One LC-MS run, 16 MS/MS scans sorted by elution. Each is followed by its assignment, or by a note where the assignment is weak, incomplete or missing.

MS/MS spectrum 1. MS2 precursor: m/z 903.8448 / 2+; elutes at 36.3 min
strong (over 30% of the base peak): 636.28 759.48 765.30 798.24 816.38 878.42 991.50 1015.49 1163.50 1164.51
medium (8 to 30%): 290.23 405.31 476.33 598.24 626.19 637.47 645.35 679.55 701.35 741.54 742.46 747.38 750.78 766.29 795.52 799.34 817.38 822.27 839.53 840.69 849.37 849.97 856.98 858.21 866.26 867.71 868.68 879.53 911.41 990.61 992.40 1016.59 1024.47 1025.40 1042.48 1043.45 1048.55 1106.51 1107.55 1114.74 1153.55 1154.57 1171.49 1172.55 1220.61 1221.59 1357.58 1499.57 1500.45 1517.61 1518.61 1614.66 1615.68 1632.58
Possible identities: {"EC[Carbamidomethyl]C[Carbamidomethyl]H[Carbamidomethyl]GDLLEC[Carbamidomethyl]ADDR": 0.75, "something else": 0.25}
Annotated peaks: {"y2": 290.23, "y3": 405.31, "y4": 476.33, "b4-H2O": 626.19, "y5": 636.28, "y5 M+1": 637.47, "y11(2+)": 679.55, "b5": 701.35, "y6-H2O": 747.38, "y12(2+) or b12(2+)": 759.48, "y6": 765.30, "y6 M+1": 766.29, "b6-H2O": 798.24, "b6-H2O M+1": 799.34, "b6": 816.38, "b6 M+1": 817.38, "y13(2+)": 839.53, "y7": 878.42, "y7 M+1": 879.53, "b7-H2O": 911.41, "y8": 991.50, "y8 M+1": 992.40, "b8-H2O": 1024.47, "b8": 1042.48, "y9": 1106.51, "y9 M+1": 1107.55, "b9-H2O": 1153.55, "y10": 1163.50, "y10 M+1": 1164.51, "b9": 1171.49, "b9 M+1": 1172.55, "y11": 1357.58, "b12-H2O": 1499.57, "b12-H2O M+1": 1500.45, "y12 or b12": 1517.61, "b13-H2O": 1614.66, "b13-H2O M+1": 1615.68, "b13": 1632.58}

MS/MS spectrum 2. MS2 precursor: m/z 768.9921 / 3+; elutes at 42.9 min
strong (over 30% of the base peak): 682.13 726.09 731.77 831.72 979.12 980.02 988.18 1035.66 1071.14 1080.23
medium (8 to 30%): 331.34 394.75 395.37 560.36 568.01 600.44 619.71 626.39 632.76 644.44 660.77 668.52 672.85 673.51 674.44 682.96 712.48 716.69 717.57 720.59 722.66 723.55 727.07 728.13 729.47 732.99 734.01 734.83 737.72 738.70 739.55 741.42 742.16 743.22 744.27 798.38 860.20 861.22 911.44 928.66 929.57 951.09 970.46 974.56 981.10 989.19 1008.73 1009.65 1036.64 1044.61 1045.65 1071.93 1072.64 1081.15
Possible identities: {"EC[Carbamidomethyl]C[Carbamidomethyl]HGDLLE[Carbamidomethyl]C[Carbamidomethyl]ADDRADLAK": 0.25, "EC[Carbamidomethyl]C[Carbamidomethyl]H[Carbamidomethyl]GDLLEC[Carbamidomethyl]ADDRADLAK": 0.20, "EC[Carbamidomethyl]C[Carbamidomethyl]HGD[Carbamidomethyl]LLEC[Carbamidomethyl]ADDRADLAK": 0.10, "[Carbamidomethyl]-EC[Carbamidomethyl]C[Carbamidomethyl]HGDLLEC[Carbamidomethyl]ADDRADLAK": 0.10, "something else": 0.35}
The peaks do not settle the modification site.
Annotated peaks (first sequence): {"y3": 331.34, "y10(2+)": 568.01, "y11(2+)": 660.77, "y6": 673.51, "y6 M+1": 674.44, "y12(2+)": 717.57, "y18(3+)": 726.09, "y14(2+)": 831.72, "y15(2+)": 860.20, "y16(2+)": 928.66, "y9": 974.56, "b16-H2O(2+)": 979.12, "b16(2+)": 988.18, "y17(2+)": 1008.73, "b17-H2O(2+)": 1035.66, "b17(2+)": 1044.61, "b18-H2O(2+)": 1071.14, "b18(2+)": 1080.23}

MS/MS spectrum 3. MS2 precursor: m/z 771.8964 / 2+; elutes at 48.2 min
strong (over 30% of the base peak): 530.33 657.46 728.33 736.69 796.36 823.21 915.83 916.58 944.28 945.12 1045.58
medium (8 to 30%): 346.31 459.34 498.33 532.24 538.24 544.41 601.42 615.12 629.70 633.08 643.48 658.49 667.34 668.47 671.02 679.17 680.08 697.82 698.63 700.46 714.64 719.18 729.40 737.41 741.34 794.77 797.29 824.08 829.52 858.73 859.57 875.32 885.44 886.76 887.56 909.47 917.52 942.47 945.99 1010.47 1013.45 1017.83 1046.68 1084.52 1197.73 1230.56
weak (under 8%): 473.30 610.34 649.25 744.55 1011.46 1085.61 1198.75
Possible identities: none found

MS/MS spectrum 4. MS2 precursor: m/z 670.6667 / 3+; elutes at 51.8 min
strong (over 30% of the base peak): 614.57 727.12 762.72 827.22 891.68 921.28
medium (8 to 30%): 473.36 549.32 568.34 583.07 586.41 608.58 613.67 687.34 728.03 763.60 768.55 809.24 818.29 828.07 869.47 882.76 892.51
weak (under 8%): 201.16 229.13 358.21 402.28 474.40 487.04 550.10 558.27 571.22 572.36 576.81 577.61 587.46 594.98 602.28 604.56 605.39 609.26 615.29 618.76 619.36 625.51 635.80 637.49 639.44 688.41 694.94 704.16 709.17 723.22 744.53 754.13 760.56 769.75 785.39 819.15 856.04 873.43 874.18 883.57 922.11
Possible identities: {"DLEEANIQH[Carbamidomethyl]ESTLANLR": 0.45, "DLEEANIQHE[Carbamidomethyl]STLANLR": 0.30, "something else": 0.25}
The peaks do not settle the modification site.
Annotated peaks (first sequence): {"a2": 201.16, "b2": 229.13, "b3": 358.21, "y3": 402.28, "y4": 473.36, "y9(2+)": 549.32, "b5": 558.27, "y5-H2O": 568.34, "y5": 586.41, "y5 M+1": 587.46, "y10(2+)": 613.67, "y6": 687.34, "y6 M+1": 688.41, "y12(2+)": 727.12, "y13(2+)": 762.72, "b7": 785.39, "y14(2+)": 827.22, "y15-H2O(2+)": 882.76, "y15(2+)": 891.68}

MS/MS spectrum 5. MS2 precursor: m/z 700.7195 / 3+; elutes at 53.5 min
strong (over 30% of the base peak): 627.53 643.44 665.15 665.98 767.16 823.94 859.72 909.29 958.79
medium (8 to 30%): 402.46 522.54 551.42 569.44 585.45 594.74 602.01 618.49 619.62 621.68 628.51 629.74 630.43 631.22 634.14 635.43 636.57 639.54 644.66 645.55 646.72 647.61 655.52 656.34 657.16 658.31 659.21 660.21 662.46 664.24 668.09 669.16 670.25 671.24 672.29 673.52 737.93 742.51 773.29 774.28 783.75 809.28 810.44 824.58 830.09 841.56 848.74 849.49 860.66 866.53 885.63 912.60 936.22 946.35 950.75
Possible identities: not identified

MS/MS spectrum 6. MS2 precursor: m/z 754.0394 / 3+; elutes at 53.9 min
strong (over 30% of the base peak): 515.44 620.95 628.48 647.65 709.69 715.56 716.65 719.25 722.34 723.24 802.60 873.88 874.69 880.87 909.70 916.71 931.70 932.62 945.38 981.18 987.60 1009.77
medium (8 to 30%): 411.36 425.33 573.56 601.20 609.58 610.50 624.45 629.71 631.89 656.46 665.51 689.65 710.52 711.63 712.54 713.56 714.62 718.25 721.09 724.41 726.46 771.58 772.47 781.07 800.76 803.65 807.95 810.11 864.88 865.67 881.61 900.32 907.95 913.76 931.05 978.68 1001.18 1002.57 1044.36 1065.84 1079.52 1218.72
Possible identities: {"ELEAAE[Carbamidomethyl]DRADTAESSLNIIR": 0.50, "ELEAAED[Carbamidomethyl]RADTAESSLNIIR": 0.10, "ELE[Carbamidomethyl]AAEDRADTAESSLNIIR": 0.05, "something else": 0.35}
The peaks do not settle the modification site.
Annotated peaks (first sequence): {"b4-H2O": 425.33, "y4": 515.44, "y5": 628.48, "b12-H2O(2+)": 656.46, "b12(2+)": 665.51, "y6": 715.56, "b13-H2O(2+)": 721.09, "y14(2+)": 781.07, "y7": 802.60, "y7 M+1": 803.65, "b15-H2O(2+)": 807.95, "y15(2+) or b16(2+)": 873.88, "y16(2+)": 909.70, "y8": 931.70, "y8 M+1": 932.62, "y17(2+)": 945.38, "y9": 1002.57, "y18(2+)": 1009.77, "y11": 1218.72}

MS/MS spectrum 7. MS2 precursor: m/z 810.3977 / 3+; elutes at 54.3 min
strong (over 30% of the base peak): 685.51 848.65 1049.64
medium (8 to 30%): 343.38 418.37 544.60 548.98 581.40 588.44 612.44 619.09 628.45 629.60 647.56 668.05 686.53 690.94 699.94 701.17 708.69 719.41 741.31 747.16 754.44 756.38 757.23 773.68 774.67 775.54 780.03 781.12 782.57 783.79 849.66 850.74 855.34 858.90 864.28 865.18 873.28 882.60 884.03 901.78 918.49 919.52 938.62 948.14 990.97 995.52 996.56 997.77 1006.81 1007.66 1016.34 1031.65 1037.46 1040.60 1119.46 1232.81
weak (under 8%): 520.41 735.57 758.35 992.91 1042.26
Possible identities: {"KDLYANNVLSGGTTM[Oxidation]YPGIAD[Carbamidomethyl]R": 0.70, "something else": 0.30}
Annotated peaks: {"y3": 418.37, "b4": 520.41, "y9(2+)": 548.98, "y5": 588.44, "y6": 685.51, "y6 M+1": 686.53, "y13(2+)": 699.94, "y14(2+)": 756.38, "y7": 848.65, "y7 M+1": 849.66, "b16(2+)": 873.28, "b8": 918.49, "b8 M+1": 919.52, "y8": 995.52, "y8 M+1": 996.56, "b19-H2O(2+)": 997.77, "b19(2+)": 1006.81, "b9": 1031.65, "y19(2+)": 1037.46, "b20(2+)": 1042.26, "b12": 1232.81}

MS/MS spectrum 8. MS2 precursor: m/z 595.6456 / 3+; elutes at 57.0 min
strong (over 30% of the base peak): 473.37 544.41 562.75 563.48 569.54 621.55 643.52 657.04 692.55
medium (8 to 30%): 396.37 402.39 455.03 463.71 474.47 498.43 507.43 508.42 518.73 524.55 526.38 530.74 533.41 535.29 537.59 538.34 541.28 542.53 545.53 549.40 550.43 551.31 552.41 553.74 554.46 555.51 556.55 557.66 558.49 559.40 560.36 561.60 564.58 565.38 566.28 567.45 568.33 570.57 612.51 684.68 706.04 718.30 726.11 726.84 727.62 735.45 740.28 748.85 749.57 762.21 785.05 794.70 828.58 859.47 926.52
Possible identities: {"NKALQNAE[Carbamidomethyl]SEVAALNR": 0.55, "[Carbamidomethyl]-NKALQNAESEVAALNR": 0.15, "something else": 0.30}
The peaks do not settle the modification site.
Annotated peaks (first sequence): {"y3": 402.39, "y4": 473.37, "y4 M+1": 474.47, "b9(2+)": 507.43, "y5": 544.41, "y5 M+1": 545.53, "b5": 555.51, "b11(2+)": 621.55, "y6": 643.52, "b12(2+)": 657.04, "b13(2+)": 692.55, "y8": 859.47, "b8": 926.52}

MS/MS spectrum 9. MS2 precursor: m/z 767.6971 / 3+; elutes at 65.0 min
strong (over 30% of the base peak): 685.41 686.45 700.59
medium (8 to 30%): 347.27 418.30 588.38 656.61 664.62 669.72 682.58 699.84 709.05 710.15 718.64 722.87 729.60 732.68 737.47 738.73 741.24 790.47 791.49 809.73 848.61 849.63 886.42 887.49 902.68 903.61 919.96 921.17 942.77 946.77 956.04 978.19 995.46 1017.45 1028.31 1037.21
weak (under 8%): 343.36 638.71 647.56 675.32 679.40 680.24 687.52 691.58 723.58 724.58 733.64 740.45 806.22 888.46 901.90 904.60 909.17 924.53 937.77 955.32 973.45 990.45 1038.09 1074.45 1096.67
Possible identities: {"DLYANNVLSGGTTM[Oxidation]YPGIAD[Carbamidomethyl]R": 0.70, "something else": 0.30}
Annotated peaks: {"y6(2+)": 343.36, "y2": 347.27, "y3": 418.30, "y5": 588.38, "y12(2+)": 656.61, "y6": 685.41, "y6 M+1": 686.45, "y13(2+)": 699.84, "b14-H2O(2+)": 718.64, "b7": 790.47, "y15(2+)": 806.22, "y7 or b16-H2O(2+)": 848.61, "b8": 903.61, "b8 M+1": 904.60, "y17(2+)": 919.96, "b18(2+)": 942.77, "b9-NH3": 973.45, "b19(2+)": 978.19, "b9": 990.45, "y8": 995.46, "y19(2+)": 1037.21, "y9": 1096.67}

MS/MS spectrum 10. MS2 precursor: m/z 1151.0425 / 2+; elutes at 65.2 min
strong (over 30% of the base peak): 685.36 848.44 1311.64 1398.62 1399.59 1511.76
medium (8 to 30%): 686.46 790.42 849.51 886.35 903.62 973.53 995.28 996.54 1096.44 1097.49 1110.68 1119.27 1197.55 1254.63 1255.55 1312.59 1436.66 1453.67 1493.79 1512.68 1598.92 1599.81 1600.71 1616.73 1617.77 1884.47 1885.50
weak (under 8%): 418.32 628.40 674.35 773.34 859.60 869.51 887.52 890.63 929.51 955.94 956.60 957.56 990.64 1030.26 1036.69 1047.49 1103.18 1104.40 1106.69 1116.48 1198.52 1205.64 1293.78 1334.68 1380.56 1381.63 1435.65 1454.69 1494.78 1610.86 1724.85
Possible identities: {"DLYANNVLSGGTTM[Oxidation]YPGIAD[Carbamidomethyl]R": 0.70, "something else": 0.30}
Annotated peaks: {"y3": 418.32, "b6-NH3": 674.35, "y6": 685.36, "y6 M+1": 686.46, "b7-NH3": 773.34, "b7": 790.42, "y7": 848.44, "y7 M+1": 849.51, "b8-NH3": 886.35, "b8-NH3 M+1": 887.52, "b8": 903.62, "y18(2+)": 955.94, "b9-NH3": 973.53, "b9": 990.64, "y8": 995.28, "b10": 1047.49, "y9": 1096.44, "y9 M+1": 1097.49, "y10": 1197.55, "y10 M+1": 1198.52, "b12": 1205.64, "y11": 1254.63, "y11 M+1": 1255.55, "y12": 1311.64, "y12 M+1": 1312.59, "y13-H2O": 1380.56, "y13": 1398.62, "y13 M+1": 1399.59, "b14-H2O": 1435.65, "b14-NH3": 1436.66, "b14": 1453.67, "b14 M+1": 1454.69, "y14-H2O": 1493.79, "y14": 1511.76, "y14 M+1": 1512.68, "b15-NH3": 1599.81, "b15-NH3 M+1": 1600.71, "y15": 1610.86, "b15": 1616.73, "b15 M+1": 1617.77, "y16": 1724.85}

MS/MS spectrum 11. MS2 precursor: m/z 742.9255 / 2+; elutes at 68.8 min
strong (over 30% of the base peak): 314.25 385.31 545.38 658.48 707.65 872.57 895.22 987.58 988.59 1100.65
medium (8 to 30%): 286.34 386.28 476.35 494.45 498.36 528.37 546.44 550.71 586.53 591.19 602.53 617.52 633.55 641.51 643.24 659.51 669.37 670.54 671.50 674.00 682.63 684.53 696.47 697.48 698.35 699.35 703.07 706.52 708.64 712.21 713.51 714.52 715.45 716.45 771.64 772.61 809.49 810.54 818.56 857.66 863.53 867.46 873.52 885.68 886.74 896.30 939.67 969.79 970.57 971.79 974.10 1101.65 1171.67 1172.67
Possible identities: {"[Formyl]-TALAIDTIINQKR": 0.90}
Precursor error: +0.4 ppm
Cleavages seen: 7 of 12
Annotated peaks: {"a3 or y2-NH3": 286.34, "b3": 314.25, "b4": 385.31, "b4 M+1": 386.28, "y8(2+)": 494.45, "b5": 498.36, "y4-NH3": 528.37, "y4": 545.38, "y4 M+1": 546.44, "y10(2+)": 586.53, "y5": 658.48, "y5 M+1": 659.51, "b7-H2O": 696.47, "y6": 771.64, "y6 M+1": 772.61, "b8-H2O": 809.49, "b8-H2O M+1": 810.54, "y7": 872.57, "y7 M+1": 873.52, "y8": 987.58, "y8 M+1": 988.59, "y9": 1100.65, "y9 M+1": 1101.65, "y10": 1171.67, "y10 M+1": 1172.67}

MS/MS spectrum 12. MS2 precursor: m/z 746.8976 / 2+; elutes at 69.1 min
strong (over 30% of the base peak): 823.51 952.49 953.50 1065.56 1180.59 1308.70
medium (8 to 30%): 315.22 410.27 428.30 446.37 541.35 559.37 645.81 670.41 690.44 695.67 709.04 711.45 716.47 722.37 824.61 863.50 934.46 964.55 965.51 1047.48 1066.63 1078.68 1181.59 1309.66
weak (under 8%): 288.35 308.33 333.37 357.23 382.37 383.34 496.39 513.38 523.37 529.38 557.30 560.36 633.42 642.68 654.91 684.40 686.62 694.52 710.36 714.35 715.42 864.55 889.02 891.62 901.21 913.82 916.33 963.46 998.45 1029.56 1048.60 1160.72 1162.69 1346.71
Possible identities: {"LAGADIETYLLE[Carbamidomethyl]K": 0.90}
Precursor error: -1.0 ppm
Cleavages seen: 11 of 12
Annotated peaks: {"y2-H2O": 315.22, "b5-H2O": 410.27, "b5 or y3-H2O": 428.30, "y3": 446.37, "a6": 513.38, "b6-H2O": 523.37, "b6": 541.35, "y4": 559.37, "y4 M+1": 560.36, "y11-H2O(2+)": 645.81, "y11(2+)": 654.91, "b7": 670.41, "y12(2+)": 690.44, "y5": 722.37, "y6": 823.51, "y6 M+1": 824.61, "b9": 934.46, "y7": 952.49, "y7 M+1": 953.50, "b10-H2O": 1029.56, "b10": 1047.48, "y8": 1065.56, "y8 M+1": 1066.63, "b11": 1160.72, "y9-H2O": 1162.69, "y9": 1180.59, "y9 M+1": 1181.59, "y11": 1308.70, "y11 M+1": 1309.66, "b12": 1346.71}

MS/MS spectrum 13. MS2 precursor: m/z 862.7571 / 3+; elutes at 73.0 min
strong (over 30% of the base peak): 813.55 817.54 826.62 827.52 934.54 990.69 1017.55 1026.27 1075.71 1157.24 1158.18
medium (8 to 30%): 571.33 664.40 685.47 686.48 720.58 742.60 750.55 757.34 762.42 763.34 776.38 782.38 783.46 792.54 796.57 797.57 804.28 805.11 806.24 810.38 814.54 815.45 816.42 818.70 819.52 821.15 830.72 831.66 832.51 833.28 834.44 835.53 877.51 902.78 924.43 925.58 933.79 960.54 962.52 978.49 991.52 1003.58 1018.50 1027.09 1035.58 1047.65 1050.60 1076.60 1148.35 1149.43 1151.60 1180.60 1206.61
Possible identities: {"[Carbamidomethyl]-QNC[Carbamidomethyl]DQFEKLGEYGFQNALIVR": 0.15, "QNC[Carbamidomethyl]D[Carbamidomethyl]QFEKLGEYGFQNALIVR": 0.10, "something else": 0.75}
The peaks do not settle the modification site.
Annotated peaks (first sequence): {"y5": 571.33, "y6": 685.47, "y7": 813.55, "y7 M+1": 814.54, "b6-NH3": 833.28, "y8": 960.54, "y9": 1017.55, "y9 M+1": 1018.50, "b19(2+)": 1157.24, "y10": 1180.60, "b20(2+)": 1206.61}

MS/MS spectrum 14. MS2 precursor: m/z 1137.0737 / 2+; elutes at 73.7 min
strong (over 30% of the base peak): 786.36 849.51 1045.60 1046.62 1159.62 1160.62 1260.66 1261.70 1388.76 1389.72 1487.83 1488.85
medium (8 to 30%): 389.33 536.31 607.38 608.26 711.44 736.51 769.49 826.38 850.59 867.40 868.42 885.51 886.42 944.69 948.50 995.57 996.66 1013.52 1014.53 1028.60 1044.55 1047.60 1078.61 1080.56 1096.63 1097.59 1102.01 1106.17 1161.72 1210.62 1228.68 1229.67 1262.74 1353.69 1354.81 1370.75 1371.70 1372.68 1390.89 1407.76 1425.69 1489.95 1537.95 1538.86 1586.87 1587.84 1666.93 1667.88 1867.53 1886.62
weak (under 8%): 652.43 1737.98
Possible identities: {"GSLED[Carbamidomethyl]QVVQTNPVLEAFGNAK": 0.35, "GSLE[Carbamidomethyl]DQVVQTNPVLEAFGNAK": 0.30, "something else": 0.35}
The peaks do not settle the modification site.
Annotated peaks (first sequence): {"y4": 389.33, "y5": 536.31, "y6": 607.38, "y7": 736.51, "b7": 786.36, "y8": 849.51, "y8 M+1": 850.59, "b8-H2O": 867.40, "b8": 885.51, "b8 M+1": 886.42, "y9": 948.50, "b9-H2O": 995.57, "b9": 1013.52, "y10-NH3": 1028.60, "y10": 1045.60, "y10 M+1": 1046.62, "b10-H2O": 1096.63, "y11": 1159.62, "y11 M+1": 1160.62, "b11-H2O": 1210.62, "b11": 1228.68, "y12": 1260.66, "y12 M+1": 1261.70, "y13-H2O": 1370.75, "y13-NH3": 1371.70, "y13": 1388.76, "y13 M+1": 1389.72, "b13-NH3": 1407.76, "y14": 1487.83, "b14": 1537.95, "b14 M+1": 1538.86, "y15": 1586.87, "y15 M+1": 1587.84, "b15": 1666.93, "b15 M+1": 1667.88, "b16": 1737.98}

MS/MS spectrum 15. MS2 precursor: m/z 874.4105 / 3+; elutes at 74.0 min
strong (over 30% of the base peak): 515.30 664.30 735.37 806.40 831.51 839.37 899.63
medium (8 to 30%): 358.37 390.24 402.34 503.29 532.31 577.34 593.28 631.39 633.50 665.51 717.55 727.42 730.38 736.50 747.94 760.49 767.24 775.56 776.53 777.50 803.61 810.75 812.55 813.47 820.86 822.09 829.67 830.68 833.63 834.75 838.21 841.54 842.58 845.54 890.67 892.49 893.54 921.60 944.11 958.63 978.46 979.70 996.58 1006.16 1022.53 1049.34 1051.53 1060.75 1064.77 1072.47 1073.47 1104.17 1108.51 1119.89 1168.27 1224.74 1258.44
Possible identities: {"[Carbamidomethyl]-LC[Carbamidomethyl]YVALDFEQEM[Oxidation]ATAAASTSLEK": 0.65, "something else": 0.35}
Annotated peaks: {"y5": 577.34, "b4": 593.28, "y6 or b5": 664.30, "y14(2+)": 727.42, "y7": 735.37, "y7 M+1": 736.50, "y8": 806.40, "b13-H2O(2+)": 813.47, "b7": 892.49, "b15-H2O(2+)": 899.63, "b16(2+)": 944.11, "y10": 978.46, "y18(2+) or b17(2+)": 979.70}

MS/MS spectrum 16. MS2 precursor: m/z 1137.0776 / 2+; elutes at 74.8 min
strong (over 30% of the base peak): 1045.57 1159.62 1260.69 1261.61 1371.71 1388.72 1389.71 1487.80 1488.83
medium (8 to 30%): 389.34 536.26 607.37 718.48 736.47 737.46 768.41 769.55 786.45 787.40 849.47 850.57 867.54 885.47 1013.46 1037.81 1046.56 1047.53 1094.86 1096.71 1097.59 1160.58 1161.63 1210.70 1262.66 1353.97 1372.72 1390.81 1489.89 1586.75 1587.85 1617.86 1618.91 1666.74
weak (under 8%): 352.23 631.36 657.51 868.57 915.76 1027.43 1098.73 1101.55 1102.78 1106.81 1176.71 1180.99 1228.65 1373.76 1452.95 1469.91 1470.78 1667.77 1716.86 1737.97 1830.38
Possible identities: {"GSLE[Carbamidomethyl]DQVVQTNPVLEAFGNAK": 0.40, "GSLED[Carbamidomethyl]QVVQTNPVLEAFGNAK": 0.20, "[Carbamidomethyl]-GSLEDQVVQTNPVLEAFGNAK": 0.05, "something else": 0.35}
The peaks do not settle the modification site.
Annotated peaks (first sequence): {"y4": 389.34, "y5": 536.26, "y6": 607.37, "y7": 736.47, "y7 M+1": 737.46, "b7-H2O": 768.41, "b7": 786.45, "y8": 849.47, "b8-H2O": 867.54, "b8": 885.47, "y17(2+)": 915.76, "b9": 1013.46, "y10-H2O": 1027.43, "y10": 1045.57, "y10 M+1": 1046.56, "y11": 1159.62, "y11 M+1": 1160.58, "b11": 1228.65, "y12": 1260.69, "y12 M+1": 1261.61, "y13-NH3": 1371.71, "y13-NH3 M+1": 1372.72, "y13": 1388.72, "y13 M+1": 1389.71, "y14-H2O": 1469.91, "y14-NH3": 1470.78, "y14": 1487.80, "y14 M+1": 1488.83, "y15": 1586.75, "b15": 1666.74, "b15 M+1": 1667.77, "b16": 1737.97}

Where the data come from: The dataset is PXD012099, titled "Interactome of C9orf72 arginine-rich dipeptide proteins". The sample material stems from Drosophila melanogaster. The sample: material: brain (adult neurons); genotype: elavGS-driven polyPR (90-100 repeats) with GSTAP tag; treatment: bait: polyPR; extract: tandem affinity purification (GSTAP). Digestion protease: trypsin. Tandem mass spectra were obtained on LTQ Orbitrap Velos by means of CID fragmentation. MS2 resolution: low (0.5 m/z tolerance).